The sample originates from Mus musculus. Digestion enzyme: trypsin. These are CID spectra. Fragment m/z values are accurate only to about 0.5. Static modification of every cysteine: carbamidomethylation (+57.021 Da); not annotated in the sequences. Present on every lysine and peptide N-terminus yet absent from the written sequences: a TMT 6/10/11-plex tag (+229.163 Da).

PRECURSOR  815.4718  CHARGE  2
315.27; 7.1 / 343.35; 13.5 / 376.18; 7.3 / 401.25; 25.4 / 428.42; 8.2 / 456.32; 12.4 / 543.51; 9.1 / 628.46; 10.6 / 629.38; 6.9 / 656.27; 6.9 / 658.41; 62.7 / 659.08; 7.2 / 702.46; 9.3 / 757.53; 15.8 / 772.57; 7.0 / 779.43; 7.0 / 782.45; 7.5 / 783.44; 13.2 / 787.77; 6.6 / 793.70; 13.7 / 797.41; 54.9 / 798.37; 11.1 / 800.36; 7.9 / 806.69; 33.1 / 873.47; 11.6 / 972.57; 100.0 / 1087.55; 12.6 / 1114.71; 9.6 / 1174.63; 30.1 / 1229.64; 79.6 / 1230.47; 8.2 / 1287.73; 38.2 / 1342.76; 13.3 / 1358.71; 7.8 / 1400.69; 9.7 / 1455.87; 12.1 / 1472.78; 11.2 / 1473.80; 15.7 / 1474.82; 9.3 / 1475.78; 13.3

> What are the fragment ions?
y(3) +ILR at 401.25 | y(5) +LD at 629.38 | y(6) +Q at 757.53 | y(8) +SQ at 972.57 | y(9) +D at 1087.55 | y(10) +S at 1174.63 | y(11) +L at 1287.73 | b(1) +L at 343.35 | b(2) +L at 456.32 | b(3) +S at 543.51 | b(4) +D at 658.41 | b(6) +SQ at 873.47 | b(8) +QL at 1114.71 | b(9) +D at 1229.64 | b(10) +I at 1342.76 | b(11) +L at 1455.87 | a(1) at 315.27 | a(2) at 428.42 | parent-18^2+ at 806.69 | b(9) isotope at 1230.47

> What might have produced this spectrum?
* LLSDSQQLDILR (confidence 99%)

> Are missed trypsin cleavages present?
Missed cleavages: none.

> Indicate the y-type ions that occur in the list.
y3, y5, y6, y8, y9, y10 and y11.